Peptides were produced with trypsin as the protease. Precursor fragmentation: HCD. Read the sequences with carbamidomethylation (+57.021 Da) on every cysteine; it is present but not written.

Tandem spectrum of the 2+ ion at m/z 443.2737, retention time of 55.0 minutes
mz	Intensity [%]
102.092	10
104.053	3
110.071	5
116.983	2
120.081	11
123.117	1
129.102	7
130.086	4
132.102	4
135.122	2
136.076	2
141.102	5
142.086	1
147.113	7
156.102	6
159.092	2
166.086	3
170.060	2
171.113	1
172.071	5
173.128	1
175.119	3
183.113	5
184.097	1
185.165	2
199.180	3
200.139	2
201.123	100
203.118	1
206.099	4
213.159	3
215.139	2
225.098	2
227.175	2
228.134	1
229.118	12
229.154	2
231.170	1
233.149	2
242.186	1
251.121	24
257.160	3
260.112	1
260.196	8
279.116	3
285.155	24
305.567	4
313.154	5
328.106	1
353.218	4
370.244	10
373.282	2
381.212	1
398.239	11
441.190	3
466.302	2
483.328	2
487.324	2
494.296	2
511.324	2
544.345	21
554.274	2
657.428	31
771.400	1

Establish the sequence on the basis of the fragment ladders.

In neutral form, the 2+ precursor at m/z 443.2737 has a mass of 884.533 Da.

y series, reading in from the C-terminus, initial value water plus a proton (19.018):
y1 147.113: +128.095 = K
y2 260.196: +113.083 = L/I
y3 373.282: +113.086 = L/I
y4 487.324: +114.042 = N
y5 544.345: +57.021 = G
y6 657.428: +113.083 = L/I
Delta mass, final y ion to intact peptide (MH+): 228.11 = possibly D + L/I, or E + V, or M + P (order not shown)

These singly charged ions give only part of the sequence: {228.11}LGNLLK. Each L may be isoleucine.

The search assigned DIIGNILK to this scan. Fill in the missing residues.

228.11 = DI (calculated 228.111)
Total: 884.533 Da calculated, 884.533 Da from the precursor.

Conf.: 0.99
Explained peaks:
147.113	y1
260.196	y2
373.282	y3
487.324	y4
544.345	y5
657.428	y6
229.118	b2
129.102	y1-H2O
130.086	y1-NH3
242.186	y2-H2O
381.212	b4-H2O
201.123	a2
171.113	int IG
172.071	int GN
199.180	int II-CO
200.139	int NI-CO
227.175	int II
228.134	int NI
285.155	int IGN
398.239	int IIGN